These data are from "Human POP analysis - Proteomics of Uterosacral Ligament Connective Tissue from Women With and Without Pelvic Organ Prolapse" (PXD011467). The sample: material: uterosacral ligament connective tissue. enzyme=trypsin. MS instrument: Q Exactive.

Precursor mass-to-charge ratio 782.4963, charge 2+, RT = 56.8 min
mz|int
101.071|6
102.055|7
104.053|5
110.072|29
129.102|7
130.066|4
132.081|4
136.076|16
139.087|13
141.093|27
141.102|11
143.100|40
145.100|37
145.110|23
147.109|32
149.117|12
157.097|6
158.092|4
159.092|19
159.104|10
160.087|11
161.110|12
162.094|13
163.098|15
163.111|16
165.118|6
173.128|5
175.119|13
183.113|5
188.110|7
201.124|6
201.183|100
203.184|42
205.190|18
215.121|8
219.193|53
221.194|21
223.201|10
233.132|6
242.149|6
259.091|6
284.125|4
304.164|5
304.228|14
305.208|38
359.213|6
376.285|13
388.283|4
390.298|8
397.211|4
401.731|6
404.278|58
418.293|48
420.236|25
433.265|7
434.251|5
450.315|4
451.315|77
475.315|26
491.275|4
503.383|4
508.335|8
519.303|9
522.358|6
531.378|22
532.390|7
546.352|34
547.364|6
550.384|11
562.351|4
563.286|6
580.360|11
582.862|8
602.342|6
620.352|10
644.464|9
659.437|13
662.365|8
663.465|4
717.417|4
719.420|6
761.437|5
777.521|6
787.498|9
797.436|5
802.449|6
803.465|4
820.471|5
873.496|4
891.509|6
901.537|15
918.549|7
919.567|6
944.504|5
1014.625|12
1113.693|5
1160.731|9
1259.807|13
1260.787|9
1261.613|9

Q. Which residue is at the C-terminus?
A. Lysine, written K.

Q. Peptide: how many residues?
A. It has 9 residues.

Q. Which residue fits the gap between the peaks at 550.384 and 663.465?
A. That is a gap of 113.081, so it matches leucine or isoleucine (L/I) (residue mass 113.084).

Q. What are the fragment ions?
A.
101.071,immonium Q
376.285,a_1
404.278,b_1
451.315,y_1
475.315,b_2
546.352,b_3
550.384,y_2
659.437,b_4
663.465,y_3
777.521,y_4
787.498,b_5
901.537,b_6
1014.625,b_7
1113.693,b_8
1160.731,y_8

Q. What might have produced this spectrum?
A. {"(itraq8)-VAALQNLVK(itraq8)": "probable"}

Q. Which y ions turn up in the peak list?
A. y1, y2, y3, y4 and y8.

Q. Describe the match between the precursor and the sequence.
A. The m/z should be 782.5057 in theory, so the error is -12.1 ppm.

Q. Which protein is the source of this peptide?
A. Importin subunit beta-1 (KPNB1, Q14974), residues 235 to 243.